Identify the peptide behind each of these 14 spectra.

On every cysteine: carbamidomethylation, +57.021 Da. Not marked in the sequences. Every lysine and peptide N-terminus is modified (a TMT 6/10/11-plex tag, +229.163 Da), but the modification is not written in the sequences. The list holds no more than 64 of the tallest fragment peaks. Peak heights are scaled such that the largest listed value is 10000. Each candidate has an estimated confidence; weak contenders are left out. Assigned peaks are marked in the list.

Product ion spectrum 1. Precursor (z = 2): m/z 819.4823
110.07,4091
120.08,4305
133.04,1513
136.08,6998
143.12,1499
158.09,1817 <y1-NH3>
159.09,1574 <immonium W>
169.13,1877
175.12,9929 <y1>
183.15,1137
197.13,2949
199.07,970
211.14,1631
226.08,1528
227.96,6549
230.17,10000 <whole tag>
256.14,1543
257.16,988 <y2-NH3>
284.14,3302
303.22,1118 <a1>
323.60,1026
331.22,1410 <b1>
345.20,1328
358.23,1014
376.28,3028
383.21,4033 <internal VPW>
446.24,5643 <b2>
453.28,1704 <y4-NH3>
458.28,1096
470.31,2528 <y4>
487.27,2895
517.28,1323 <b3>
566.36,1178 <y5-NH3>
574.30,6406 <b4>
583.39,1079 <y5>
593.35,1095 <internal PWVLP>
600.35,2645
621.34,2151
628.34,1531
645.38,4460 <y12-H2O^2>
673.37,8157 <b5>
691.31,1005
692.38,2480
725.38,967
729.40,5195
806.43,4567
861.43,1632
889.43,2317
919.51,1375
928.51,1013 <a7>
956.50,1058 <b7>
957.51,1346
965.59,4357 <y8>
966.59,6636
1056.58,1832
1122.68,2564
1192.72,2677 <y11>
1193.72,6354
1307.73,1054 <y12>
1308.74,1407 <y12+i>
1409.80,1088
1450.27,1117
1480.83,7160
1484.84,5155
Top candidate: TDAGVPWVLPVVR - 99%
Observed mass: 1636.950 Da
Order taken from the database: P6-W7, P10-V12

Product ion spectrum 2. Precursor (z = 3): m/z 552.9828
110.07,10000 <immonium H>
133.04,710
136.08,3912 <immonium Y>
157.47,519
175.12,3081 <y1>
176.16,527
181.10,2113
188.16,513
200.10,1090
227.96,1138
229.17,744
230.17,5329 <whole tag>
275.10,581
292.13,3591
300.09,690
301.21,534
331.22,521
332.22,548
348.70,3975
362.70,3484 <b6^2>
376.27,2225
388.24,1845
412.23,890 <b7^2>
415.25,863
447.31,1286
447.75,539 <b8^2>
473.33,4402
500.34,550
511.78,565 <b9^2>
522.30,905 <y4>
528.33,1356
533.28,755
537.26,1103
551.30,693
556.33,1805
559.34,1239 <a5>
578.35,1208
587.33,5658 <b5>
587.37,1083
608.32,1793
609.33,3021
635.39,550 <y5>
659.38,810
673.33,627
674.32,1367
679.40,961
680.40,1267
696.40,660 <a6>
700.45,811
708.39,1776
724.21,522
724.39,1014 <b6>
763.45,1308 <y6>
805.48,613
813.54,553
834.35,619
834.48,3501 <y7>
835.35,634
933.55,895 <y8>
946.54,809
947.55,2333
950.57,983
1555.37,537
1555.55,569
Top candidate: VSGGGHVAQIYAIR - 99%
Observed mass: 1655.927 Da
Order taken from the database: V1-G5, Y11-I13

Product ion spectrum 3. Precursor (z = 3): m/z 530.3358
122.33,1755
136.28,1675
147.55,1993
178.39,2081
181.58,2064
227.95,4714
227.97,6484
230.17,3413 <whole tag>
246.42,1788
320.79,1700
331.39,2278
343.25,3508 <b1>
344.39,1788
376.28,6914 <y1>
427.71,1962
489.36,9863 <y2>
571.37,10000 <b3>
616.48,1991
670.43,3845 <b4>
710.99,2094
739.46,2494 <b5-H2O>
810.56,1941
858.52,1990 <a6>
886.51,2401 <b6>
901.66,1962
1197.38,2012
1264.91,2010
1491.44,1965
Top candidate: LLDVSETLLK - 99%
Observed mass: 1587.986 Da
Order taken from the database: L2-D3, S5-E6, T7-L8

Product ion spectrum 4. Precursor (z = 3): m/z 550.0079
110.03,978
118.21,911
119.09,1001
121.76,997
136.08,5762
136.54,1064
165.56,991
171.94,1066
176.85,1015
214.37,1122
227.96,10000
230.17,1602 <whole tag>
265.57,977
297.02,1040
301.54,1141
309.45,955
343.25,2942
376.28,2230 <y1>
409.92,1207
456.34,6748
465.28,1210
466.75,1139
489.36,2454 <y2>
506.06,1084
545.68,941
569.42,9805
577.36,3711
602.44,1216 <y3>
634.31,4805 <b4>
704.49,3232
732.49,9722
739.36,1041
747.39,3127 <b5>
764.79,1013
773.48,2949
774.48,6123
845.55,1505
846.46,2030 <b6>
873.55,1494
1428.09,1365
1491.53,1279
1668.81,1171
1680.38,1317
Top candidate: SMADLVVTLLK - 90%
Observed mass: 1647.002 Da
Order taken from the database: S1-D4, V7-T8

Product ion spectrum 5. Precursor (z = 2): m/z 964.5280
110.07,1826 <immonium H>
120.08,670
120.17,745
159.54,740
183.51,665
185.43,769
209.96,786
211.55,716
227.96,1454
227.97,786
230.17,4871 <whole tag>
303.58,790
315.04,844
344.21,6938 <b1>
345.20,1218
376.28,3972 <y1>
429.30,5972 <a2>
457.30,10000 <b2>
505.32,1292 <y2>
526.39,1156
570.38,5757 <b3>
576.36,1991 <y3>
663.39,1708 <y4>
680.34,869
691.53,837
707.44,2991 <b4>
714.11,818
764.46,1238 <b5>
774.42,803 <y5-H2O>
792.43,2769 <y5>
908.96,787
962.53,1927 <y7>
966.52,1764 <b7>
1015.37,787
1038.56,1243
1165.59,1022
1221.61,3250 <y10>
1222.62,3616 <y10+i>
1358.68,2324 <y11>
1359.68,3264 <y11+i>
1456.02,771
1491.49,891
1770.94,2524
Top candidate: NIIHGSDAVESAEK - 99%
Observed mass: 1927.041 Da
Order taken from the database: S6-D7, A8-V9

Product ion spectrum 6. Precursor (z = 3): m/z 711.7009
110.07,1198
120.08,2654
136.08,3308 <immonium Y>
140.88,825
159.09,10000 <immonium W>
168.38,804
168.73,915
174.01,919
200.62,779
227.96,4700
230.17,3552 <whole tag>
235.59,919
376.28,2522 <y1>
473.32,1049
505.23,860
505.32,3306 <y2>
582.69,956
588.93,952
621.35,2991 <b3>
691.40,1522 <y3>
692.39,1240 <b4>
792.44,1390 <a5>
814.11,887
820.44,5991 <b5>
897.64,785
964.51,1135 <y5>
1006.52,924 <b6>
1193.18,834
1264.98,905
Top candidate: YVEAQWYSWWEK - 99%
Observed mass: 2132.081 Da
Order taken from the database: Y1-E3, S8-W9

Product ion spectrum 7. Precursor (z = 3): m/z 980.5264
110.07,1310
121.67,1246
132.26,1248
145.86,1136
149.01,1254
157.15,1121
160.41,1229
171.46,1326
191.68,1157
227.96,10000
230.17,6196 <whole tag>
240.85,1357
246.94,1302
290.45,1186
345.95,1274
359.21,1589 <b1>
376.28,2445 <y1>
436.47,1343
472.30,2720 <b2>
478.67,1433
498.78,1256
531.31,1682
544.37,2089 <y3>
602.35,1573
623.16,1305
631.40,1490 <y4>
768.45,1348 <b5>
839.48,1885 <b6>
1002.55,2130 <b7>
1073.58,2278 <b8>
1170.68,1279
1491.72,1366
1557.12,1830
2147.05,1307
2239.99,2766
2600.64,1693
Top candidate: EIPAQAYAPPIVYNSQSSYSPAK - 90%
Observed mass: 2938.557 Da
Order taken from the database: P3-Q5, P9-Y19, P21-A22

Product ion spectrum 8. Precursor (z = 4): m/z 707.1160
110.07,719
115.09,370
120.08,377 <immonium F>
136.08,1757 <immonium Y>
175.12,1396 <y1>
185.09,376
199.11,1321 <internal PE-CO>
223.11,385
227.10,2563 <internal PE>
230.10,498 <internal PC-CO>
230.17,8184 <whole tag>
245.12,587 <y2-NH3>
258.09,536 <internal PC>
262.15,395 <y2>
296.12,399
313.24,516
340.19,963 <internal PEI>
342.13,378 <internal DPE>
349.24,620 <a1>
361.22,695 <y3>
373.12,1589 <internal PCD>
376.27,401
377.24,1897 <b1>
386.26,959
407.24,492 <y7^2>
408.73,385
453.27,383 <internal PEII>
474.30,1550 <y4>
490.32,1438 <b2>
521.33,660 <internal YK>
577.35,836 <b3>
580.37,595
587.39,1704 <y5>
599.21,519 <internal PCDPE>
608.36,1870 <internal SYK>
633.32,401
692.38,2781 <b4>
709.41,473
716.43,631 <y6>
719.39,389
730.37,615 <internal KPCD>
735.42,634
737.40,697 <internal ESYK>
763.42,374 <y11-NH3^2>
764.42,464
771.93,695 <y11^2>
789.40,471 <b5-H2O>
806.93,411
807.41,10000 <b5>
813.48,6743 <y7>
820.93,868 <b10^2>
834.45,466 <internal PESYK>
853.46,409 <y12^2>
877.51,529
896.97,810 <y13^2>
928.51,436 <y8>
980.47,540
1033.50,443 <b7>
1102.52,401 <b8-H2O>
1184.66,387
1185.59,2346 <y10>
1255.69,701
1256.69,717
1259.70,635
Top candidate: FLSDDPESYKPCDPEIIVSR - 99%
Observed mass: 2824.435 Da
Order taken from the database: P6-E7, P11-C12

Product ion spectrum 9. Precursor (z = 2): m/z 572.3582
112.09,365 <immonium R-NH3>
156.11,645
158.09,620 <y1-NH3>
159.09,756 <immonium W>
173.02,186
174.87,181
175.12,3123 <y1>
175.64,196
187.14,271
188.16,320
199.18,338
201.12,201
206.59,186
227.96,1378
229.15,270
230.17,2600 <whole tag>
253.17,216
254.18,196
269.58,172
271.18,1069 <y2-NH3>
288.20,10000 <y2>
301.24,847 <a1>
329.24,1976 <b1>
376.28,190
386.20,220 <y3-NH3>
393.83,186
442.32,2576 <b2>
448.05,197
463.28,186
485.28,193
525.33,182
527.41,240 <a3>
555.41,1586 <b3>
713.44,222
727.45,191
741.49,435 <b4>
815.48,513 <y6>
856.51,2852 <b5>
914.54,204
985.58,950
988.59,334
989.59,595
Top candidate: VLIWDLR - 98%
Observed mass: 1142.702 Da
Order taken from the database: none

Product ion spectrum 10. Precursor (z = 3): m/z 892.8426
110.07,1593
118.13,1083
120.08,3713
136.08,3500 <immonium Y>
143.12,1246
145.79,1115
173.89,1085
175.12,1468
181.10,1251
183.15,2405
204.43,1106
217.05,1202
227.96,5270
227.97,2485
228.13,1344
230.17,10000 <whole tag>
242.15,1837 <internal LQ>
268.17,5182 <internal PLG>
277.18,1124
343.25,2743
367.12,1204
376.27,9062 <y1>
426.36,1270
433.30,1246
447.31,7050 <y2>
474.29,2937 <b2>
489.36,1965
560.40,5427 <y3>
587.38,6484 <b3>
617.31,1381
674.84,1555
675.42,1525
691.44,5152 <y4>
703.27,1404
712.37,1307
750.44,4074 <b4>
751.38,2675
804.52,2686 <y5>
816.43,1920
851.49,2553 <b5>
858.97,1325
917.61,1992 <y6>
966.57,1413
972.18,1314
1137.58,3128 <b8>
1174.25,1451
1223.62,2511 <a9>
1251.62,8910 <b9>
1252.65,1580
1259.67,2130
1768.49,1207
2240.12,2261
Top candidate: MIIYTNDGNPLGLQLLMLAK - 98%
Observed mass: 2675.506 Da
Order taken from the database: M1-I2, N6-G8, P10-Q14

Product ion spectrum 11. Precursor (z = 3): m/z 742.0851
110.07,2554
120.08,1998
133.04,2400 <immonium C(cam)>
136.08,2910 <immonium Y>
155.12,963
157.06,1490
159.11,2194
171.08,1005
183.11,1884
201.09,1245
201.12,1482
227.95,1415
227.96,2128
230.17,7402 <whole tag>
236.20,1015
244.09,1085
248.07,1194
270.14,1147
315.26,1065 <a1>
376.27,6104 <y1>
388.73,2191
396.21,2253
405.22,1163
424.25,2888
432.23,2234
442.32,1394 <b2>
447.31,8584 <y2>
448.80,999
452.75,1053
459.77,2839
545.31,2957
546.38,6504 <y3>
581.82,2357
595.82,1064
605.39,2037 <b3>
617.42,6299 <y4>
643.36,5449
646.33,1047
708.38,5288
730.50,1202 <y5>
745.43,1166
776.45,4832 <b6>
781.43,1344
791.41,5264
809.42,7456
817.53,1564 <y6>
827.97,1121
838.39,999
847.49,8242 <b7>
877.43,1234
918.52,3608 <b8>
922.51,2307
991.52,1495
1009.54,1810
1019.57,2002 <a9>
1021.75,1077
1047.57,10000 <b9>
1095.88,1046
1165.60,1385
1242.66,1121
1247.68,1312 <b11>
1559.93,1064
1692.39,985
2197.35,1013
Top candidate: IVYGGGAAEISCSLAVAK - 99%
Observed mass: 2223.233 Da
Order taken from the database: I1-V2, I10-S11

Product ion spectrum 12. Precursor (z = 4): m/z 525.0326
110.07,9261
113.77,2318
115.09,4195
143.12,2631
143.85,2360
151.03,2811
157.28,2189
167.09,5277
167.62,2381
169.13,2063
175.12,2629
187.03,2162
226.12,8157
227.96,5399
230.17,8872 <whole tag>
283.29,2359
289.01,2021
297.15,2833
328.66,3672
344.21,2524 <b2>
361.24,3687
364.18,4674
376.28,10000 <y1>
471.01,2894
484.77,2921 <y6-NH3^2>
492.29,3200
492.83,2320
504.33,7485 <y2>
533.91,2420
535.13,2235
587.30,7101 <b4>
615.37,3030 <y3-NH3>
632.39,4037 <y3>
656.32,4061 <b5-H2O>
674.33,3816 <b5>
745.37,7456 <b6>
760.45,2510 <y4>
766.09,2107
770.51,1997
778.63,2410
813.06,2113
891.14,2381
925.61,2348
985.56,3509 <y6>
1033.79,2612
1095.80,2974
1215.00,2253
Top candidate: GGQDSAAAPQPQQQQK - 99%
Observed mass: 2096.101 Da
Order taken from the database: G1-G2, Q3-D4, A7-Q10, P11-Q12

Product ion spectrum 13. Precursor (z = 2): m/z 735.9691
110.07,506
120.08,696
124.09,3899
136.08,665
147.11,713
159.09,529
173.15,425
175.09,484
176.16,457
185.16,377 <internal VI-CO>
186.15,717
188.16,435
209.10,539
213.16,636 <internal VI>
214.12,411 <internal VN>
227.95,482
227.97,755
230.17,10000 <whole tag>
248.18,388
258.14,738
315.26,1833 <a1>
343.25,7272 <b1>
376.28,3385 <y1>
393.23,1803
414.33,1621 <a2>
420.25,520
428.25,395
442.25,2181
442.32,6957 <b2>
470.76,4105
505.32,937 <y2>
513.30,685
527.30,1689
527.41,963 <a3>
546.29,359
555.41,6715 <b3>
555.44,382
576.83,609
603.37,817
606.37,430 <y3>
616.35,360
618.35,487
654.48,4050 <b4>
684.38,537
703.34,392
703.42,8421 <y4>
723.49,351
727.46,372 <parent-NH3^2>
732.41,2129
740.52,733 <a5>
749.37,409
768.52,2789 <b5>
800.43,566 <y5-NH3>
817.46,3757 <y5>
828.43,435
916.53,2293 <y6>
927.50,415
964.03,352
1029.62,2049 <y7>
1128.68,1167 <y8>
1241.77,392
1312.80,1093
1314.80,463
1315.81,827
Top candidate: LVIVNPTEK - 99%
Observed mass: 1469.924 Da
Order taken from the database: none

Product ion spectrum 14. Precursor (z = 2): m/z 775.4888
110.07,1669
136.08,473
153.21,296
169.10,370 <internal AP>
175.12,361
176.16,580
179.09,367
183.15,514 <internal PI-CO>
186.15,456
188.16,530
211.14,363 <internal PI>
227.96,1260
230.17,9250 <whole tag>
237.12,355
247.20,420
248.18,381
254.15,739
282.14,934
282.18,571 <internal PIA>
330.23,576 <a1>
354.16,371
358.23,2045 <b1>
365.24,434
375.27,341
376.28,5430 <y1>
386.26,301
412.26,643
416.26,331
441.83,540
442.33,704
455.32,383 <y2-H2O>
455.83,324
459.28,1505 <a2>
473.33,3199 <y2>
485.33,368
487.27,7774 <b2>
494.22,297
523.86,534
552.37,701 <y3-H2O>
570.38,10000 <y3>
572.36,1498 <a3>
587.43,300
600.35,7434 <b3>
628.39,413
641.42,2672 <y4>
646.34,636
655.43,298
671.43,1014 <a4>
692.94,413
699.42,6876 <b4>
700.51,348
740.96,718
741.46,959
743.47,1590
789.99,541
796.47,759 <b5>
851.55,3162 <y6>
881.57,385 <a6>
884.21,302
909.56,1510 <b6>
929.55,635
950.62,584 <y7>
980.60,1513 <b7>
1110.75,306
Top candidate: QEIVPIAPPK - 99%
Observed mass: 1548.963 Da
Order taken from the database: none

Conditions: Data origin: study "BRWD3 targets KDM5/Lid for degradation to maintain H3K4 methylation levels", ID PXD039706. Sample organism: Drosophila melanogaster. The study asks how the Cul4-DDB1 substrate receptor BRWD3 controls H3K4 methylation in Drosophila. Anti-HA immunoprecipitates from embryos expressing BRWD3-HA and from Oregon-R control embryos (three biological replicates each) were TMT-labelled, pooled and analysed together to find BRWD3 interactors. The sample: material: embryos; time: 18-24 h after egg laying; extract: anti-HA immunoprecipitation; mixed conditions: BRWD3-HA IP and Oregon-R control IP, 3 replicates each. The digesting enzyme was trypsin. Instrument used: Orbitrap Fusion. Fragmentation used: HCD.